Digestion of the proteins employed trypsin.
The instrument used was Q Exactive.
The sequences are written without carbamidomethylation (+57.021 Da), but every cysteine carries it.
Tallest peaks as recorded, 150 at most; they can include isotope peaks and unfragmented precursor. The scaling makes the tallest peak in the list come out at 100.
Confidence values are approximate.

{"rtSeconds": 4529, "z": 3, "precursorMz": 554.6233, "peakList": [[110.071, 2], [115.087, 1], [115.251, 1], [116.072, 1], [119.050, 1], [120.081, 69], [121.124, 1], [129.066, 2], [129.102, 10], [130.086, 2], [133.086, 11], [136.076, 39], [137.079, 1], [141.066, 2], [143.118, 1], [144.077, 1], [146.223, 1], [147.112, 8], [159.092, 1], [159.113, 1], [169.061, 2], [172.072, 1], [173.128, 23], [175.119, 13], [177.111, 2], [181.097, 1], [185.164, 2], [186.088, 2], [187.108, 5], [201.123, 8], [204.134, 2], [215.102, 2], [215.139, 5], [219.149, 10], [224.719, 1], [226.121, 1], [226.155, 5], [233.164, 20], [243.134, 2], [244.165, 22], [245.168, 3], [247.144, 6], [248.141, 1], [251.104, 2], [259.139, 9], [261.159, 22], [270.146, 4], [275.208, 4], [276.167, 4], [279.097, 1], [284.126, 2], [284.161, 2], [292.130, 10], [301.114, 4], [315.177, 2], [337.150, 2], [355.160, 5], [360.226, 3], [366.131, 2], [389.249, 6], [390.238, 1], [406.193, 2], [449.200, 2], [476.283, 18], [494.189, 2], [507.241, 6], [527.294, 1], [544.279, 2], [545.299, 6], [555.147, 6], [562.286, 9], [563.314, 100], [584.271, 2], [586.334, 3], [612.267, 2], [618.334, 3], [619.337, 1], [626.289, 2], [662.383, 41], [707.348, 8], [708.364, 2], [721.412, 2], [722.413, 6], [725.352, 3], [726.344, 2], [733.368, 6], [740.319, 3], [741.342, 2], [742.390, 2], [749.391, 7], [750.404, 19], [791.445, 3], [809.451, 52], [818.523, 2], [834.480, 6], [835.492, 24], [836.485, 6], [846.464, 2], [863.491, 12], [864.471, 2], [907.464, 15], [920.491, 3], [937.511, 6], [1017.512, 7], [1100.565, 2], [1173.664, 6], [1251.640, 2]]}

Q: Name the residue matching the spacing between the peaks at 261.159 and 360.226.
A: They sit 99.067 apart, and that matches valine (V) (residue mass 99.068).

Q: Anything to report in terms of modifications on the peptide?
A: The answer is no.

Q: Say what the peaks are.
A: y1+ at 175.119 | y2+ at 276.167 | y3+ at 389.249 | y4+ at 476.283 | y5+ at 563.314 | y6+ at 662.383 | y7+ at 809.451 | y8+ at 937.511 | y9+ at 1100.565 | b2+ at 261.159 | b3+ at 360.226 | b5+ at 562.286 | b6+ at 725.352 | y2-NH3+ at 259.139 | y5-H2O+ at 545.299 | y7-H2O+ at 791.445 | y8-NH3+ at 920.491 | b5-H2O+ at 544.279 | a2+ at 233.164 | int. VS-CO at 159.113 | int. SI-CO at 173.128 | int. VS at 187.108 | int. SI at 201.123 | int. IT at 215.139 | int. FV-CO at 219.149 | int. FV at 247.144 | int. DY-CO at 251.104 | int. DY at 279.097 | int. YQ at 292.130 | int. SDY at 366.131 | int. FVSD at 449.200 | int. SDYQ at 494.189 | imm(F) at 120.081 | imm(Y) at 136.076 | imm(Y) M+1 at 137.079

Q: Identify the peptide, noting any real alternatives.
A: IFVSDYQFVSSITR, near certain, 99%

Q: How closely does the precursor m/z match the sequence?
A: Taking 554.6226 as the calculated m/z, the error equals +1.2 ppm.

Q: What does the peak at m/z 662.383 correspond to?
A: For m/z 662.383, the assignment is y6+: the last 6 residues (VSSITR), charge 1+.